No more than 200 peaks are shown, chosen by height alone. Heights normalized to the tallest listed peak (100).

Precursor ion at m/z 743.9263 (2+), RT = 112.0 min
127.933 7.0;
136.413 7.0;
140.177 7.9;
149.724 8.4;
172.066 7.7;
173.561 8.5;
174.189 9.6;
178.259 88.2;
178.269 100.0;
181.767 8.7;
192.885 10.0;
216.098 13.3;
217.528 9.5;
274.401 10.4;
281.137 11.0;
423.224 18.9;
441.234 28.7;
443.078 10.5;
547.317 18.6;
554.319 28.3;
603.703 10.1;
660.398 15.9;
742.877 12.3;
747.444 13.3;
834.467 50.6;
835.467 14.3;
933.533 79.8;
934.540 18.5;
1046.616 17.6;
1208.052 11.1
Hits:
  LPETITPRGPLHR: possible
Measured neutral mass: 1485.838 Da
Explained peaks:
b4-H2O+: 423.224
b4+: 441.234
b5+: 554.319
y8+: 933.533
y8+ isotope: 934.540
y9+: 1046.616

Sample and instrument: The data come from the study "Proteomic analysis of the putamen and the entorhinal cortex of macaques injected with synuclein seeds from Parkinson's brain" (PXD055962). Recorded for this sample: organism: Papio (baboon). Digestion of the proteins employed trypsin. The spectra come from Orbitrap Fusion Lumos, and fragmentation was by HCD.